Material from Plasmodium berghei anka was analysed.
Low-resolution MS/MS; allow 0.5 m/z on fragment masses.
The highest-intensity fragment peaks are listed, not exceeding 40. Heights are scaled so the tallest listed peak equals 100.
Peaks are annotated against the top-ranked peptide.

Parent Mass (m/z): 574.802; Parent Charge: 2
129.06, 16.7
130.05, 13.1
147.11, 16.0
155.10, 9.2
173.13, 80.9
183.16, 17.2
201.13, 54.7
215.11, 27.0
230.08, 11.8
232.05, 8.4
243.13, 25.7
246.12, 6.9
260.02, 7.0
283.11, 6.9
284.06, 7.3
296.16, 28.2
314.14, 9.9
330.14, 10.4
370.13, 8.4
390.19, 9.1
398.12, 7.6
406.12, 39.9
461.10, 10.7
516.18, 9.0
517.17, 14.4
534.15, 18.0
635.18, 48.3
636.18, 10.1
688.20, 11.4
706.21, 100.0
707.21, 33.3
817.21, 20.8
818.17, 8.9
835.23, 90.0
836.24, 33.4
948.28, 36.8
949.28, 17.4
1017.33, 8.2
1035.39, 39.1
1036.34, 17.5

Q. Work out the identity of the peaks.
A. {"129.06": "y(1)-H2O", "147.11": "y(1)", "173.13": "a(2)", "201.13": "b(2)", "246.12": "y(2)", "296.16": "b(3)-H2O", "314.14": "b(3)", "406.12": "y(3)", "516.18": "y(4)-H2O", "517.17": "y(4)-NH3", "534.15": "y(4)", "635.18": "y(5)", "636.18": "y(5) 13C", "688.20": "y(6)-H2O", "706.21": "y(6)", "707.21": "y(6) 13C", "817.21": "y(7)-H2O", "818.17": "y(7)-H2O 13C", "835.23": "y(7)", "836.24": "y(7) 13C", "948.28": "y(8)", "949.28": "y(8) 13C", "1017.33": "y(9)-H2O", "1035.39": "y(9)", "1036.34": "y(9) 13C"}

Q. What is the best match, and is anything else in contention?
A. LSLEATQC[+57.0215]VK
Chance of being right: 99%
Close rivals: -